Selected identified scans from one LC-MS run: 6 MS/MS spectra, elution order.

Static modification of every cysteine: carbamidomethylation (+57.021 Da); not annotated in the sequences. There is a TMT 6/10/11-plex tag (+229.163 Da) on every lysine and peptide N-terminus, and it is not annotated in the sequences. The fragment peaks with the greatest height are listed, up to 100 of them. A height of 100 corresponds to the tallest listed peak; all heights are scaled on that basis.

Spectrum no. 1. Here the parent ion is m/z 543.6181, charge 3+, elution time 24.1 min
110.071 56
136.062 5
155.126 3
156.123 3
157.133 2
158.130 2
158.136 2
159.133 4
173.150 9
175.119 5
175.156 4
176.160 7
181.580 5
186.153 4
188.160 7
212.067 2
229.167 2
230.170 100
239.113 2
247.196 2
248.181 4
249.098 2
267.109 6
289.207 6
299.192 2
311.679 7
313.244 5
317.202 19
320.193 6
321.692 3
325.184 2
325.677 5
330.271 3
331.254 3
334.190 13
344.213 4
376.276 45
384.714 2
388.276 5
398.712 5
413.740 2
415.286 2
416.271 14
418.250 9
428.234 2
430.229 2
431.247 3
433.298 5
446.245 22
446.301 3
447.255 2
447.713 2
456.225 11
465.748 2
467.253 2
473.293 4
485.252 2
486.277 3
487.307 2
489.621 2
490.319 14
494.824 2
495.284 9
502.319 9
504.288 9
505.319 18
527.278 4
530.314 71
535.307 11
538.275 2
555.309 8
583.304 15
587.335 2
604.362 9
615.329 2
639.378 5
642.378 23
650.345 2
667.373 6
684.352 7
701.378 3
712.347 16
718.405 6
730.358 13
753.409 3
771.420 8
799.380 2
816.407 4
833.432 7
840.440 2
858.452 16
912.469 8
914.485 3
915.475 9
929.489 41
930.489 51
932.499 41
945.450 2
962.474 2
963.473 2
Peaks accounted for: 376.276 [y1 +K], 490.319 [y2 +N], 604.362 [y3 +N], 718.405 [y4 +N], 833.432 [y5 +D], 962.474 [y6 +E], 317.202 [b1 +S], 416.271 [b2 +V], 530.314 [b3 +N], 667.373 [b4 +H], 334.190 [b4^2], 398.712 [b5^2 +E], 456.225 [b6^2 +D], 473.293 [y2-NH3], 587.335 [y3-NH3], 701.378 [y4-NH3], 816.407 [y5-NH3], 945.450 [y6-NH3], 650.345 [b4-NH3], 325.184 [b4-H2O^2], 325.677 [b4-NH3^2], 447.713 [b6-NH3^2], 289.207 [a1], 388.276 [a2], 502.319 [a3], 639.378 [a4], 110.071 [imm H], 230.170 [cleaved tag], 963.473 [y6 M+1]
Proposed sequence: SVNHEDNNNK
Reliability: firm
Matched intensity: 46%

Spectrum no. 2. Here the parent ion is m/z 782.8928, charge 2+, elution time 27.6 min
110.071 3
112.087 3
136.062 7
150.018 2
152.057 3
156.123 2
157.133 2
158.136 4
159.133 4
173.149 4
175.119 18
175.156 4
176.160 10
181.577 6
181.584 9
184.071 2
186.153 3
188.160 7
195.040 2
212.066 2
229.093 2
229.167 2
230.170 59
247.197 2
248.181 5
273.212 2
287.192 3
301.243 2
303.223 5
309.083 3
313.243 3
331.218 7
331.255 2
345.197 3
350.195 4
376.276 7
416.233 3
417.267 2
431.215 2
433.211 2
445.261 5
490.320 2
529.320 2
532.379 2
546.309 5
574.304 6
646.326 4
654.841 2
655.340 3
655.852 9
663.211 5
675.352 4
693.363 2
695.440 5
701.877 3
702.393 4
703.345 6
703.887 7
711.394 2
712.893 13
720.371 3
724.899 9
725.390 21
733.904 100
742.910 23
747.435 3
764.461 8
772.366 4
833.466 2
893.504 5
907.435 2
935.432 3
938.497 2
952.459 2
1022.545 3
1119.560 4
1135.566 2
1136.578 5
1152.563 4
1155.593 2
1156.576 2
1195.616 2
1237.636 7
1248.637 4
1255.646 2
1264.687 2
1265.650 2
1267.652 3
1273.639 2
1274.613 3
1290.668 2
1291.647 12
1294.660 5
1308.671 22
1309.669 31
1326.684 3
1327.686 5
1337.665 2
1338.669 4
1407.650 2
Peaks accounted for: 175.119 [y1 +R], 532.379 [y2 +K], 695.440 [y3 +Y], 331.218 [b1 +T], 445.261 [b2 +N], 574.304 [b3 +E], 703.345 [b4 +E], 764.461 [y4-H3PO4], 893.504 [y5-H3PO4], 1022.545 [y6-H3PO4], 772.366 [b5-H3PO4], 935.432 [b6-H3PO4], 303.223 [a1], 417.267 [a2], 546.309 [a3], 675.352 [a4], 733.904 [parent-H3PO4^2], 112.087 [imm R-NH3], 230.170 [cleaved tag]
Proposed sequence: TNEES[Phospho]YKR
Reliability: firm
Matched intensity: 40%

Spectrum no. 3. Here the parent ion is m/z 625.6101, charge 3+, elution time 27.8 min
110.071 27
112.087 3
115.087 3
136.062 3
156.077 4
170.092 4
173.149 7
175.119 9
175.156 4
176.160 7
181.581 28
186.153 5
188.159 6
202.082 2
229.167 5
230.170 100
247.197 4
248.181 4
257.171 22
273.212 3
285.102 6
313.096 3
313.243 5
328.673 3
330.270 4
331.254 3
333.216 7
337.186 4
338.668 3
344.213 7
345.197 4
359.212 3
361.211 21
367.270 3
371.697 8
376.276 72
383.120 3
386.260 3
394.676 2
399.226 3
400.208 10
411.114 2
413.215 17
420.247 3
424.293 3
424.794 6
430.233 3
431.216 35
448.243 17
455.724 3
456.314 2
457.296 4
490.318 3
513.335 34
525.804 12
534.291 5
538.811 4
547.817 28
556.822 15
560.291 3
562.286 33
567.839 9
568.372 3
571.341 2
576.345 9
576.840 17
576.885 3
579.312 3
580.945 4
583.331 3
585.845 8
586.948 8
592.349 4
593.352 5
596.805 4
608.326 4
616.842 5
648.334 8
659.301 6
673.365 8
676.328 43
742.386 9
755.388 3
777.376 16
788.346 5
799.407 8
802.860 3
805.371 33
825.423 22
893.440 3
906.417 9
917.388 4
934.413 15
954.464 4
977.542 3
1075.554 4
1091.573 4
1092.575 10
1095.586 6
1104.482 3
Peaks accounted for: 376.276 [y1 +K], 513.335 [y2 +H], 257.171 [y2^2], 673.365 [y3 +C], 337.186 [y3^2], 361.211 [b1 +M], 448.243 [b2 +S], 562.286 [b3 +N], 676.328 [b4 +N], 805.371 [b5 +E], 934.413 [b6 +E], 328.673 [y3-NH3^2], 742.386 [y4-H3PO4], 371.697 [y4-H3PO4^2], 430.233 [b2-H2O], 659.301 [b4-NH3], 788.346 [b5-NH3], 917.388 [b6-NH3], 1104.482 [b8-H3PO4], 333.216 [a1], 420.247 [a2], 534.291 [a3], 648.334 [a4], 777.376 [a5], 906.417 [a6], 110.071 [imm H], 230.170 [cleaved tag]
Proposed sequence: MSNNEETS[Phospho]CHK
Reliability: firm
Matched intensity: 53%

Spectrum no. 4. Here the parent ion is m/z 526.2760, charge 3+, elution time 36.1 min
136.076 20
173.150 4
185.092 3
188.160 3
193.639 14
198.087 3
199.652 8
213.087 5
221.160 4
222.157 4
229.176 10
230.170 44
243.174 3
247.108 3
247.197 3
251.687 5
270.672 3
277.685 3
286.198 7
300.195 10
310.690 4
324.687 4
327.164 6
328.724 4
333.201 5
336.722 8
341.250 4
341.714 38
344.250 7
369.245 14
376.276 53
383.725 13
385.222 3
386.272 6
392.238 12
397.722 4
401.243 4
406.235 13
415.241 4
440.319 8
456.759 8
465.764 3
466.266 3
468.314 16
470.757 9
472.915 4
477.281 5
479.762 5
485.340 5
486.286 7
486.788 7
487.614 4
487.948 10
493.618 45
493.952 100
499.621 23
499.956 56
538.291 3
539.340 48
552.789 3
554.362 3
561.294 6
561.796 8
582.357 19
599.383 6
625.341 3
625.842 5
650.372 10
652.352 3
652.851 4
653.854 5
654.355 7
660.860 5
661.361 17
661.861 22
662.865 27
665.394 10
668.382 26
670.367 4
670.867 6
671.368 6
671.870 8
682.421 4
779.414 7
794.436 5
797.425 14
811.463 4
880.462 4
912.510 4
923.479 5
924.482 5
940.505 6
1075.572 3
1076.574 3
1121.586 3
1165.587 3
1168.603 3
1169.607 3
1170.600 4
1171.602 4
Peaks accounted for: 376.276 [y1 +K], 539.340 [y2 +Y], 668.382 [y3 +E], 797.425 [y4 +E], 386.272 [b1 +R], 193.639 [b1^2], 485.340 [b2 +V], 243.174 [b2^2], 599.383 [b3 +N], 300.195 [b3^2], 650.372 [y3-H2O], 779.414 [y4-H2O], 880.462 [y5-H3PO4], 468.314 [b2-NH3], 582.357 [b3-NH3], 682.421 [b4-H3PO4], 341.714 [b4-H3PO4^2], 811.463 [b5-H3PO4], 406.235 [b5-H3PO4^2], 940.505 [b6-H3PO4], 470.757 [b6-H3PO4^2], 493.618 [parent-H3PO4^3], 136.076 [imm Y], 230.170 [cleaved tag]
Proposed sequence: RVNT[Phospho]EEYK
Reliability: firm
Matched intensity: 41%

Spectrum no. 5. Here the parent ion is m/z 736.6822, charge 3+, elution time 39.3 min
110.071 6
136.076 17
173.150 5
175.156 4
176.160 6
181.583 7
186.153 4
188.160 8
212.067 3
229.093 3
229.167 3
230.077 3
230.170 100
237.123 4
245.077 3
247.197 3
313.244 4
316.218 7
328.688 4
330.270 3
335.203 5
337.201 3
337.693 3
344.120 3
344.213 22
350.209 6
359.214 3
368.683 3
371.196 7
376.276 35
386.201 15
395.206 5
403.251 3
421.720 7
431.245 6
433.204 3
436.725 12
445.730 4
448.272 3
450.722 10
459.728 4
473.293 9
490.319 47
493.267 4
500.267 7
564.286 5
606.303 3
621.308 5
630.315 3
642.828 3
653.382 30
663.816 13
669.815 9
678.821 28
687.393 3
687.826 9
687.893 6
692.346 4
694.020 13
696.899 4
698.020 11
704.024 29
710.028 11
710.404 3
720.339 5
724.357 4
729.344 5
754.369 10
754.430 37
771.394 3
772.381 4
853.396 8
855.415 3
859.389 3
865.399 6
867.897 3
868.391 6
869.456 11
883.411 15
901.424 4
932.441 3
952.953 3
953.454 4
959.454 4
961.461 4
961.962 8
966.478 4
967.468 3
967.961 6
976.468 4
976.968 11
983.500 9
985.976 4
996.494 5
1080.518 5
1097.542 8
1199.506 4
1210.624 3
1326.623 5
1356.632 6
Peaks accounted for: 376.276 [y1 +K], 490.319 [y2 +N], 653.382 [y3 +Y], 754.430 [y4 +T], 869.456 [y5 +D], 983.500 [y6 +N], 1097.542 [y7 +N], 1210.624 [y8 +L], 344.213 [b1 +N], 431.245 [b2 +S], 473.293 [y2-NH3], 966.478 [y6-NH3], 1080.518 [y7-NH3], 500.267 [b3-H3PO4], 328.688 [b4-H3PO4^2], 771.394 [b5-H3PO4], 386.201 [b5-H3PO4^2], 450.722 [b6-H3PO4^2], 564.286 [b8-H3PO4^2], 621.308 [b9-H3PO4^2], 1356.632 [b10-H3PO4], 678.821 [b10-H3PO4^2], 729.344 [b11-H3PO4^2], 867.897 [b13-H3PO4^2], 316.218 [a1], 403.251 [a2], 704.024 [parent-H3PO4^3], 229.093 [int NN], 230.077 [int ND], 245.077 [int DE], 344.120 [int NND], 136.076 [imm Y], 230.170 [cleaved tag], 868.391 [b13-H3PO4^2 M+1]
Proposed sequence: NSS[Phospho]RDELNNDTYNK
Reliability: good
Matched intensity: 58%

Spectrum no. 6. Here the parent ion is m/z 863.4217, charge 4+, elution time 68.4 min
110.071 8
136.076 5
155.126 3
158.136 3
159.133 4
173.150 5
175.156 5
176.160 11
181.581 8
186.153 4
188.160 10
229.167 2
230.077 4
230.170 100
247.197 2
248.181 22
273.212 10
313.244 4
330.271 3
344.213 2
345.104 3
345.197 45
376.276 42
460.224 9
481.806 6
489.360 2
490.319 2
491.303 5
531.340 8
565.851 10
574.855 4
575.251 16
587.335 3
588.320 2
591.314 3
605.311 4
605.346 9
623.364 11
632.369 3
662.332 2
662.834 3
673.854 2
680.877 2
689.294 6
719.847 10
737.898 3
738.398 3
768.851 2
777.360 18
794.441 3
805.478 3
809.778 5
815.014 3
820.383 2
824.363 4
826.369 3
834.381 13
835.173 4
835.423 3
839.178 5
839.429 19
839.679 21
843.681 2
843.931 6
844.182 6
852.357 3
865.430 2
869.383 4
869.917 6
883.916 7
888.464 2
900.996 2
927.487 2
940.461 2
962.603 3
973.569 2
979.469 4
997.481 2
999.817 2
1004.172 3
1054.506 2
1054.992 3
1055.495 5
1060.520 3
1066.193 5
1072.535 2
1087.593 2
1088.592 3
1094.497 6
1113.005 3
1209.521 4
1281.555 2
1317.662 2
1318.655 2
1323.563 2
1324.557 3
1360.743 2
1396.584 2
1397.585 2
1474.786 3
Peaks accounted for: 376.276 [y1 +K], 491.303 [y2 +D], 605.346 [y3 +N], 962.603 [y4 +K], 481.806 [y4^2], 531.340 [y5^2 +V], 344.213 [b1 +N], 1054.506 [b14^2], 587.335 [y3-H2O], 588.320 [y3-NH3], 565.851 [y6-H3PO4^2], 623.364 [y7-H3PO4^2], 1360.743 [y8-H3PO4], 680.877 [y8-H3PO4^2], 1474.786 [y9-H3PO4], 737.898 [y9-H3PO4^2], 794.441 [y10-H3PO4^2], 900.996 [y12-H3PO4^2], 136.076 [imm Y], 230.170 [cleaved tag], 738.398 [y9-H3PO4^2 M+1]
Proposed sequence: NDDNYKNDDNVINDDS[Phospho]VKNDK
Reliability: good
Matched intensity: 34%

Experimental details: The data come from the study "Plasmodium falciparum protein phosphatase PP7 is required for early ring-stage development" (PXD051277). The sample is from Plasmodium falciparum 3D7. Sample conditions: strain: 3D7 DiCre PP7-HA:loxP; material: schizonts (saponin-lysed parasite pellet); medium: RPMI 1640 with Albumax II in human erythrocytes; extract: SMOAC phosphopeptide enrichment, basic reversed-phase fractionation; tmt channels: vehicle (DMSO) vs rapamycin-induced PP7 disruption, 5 each; fraction: fraction 4. Protein digestion was performed with trypsin. How were the spectra acquired? On Orbitrap Eclipse, using HCD.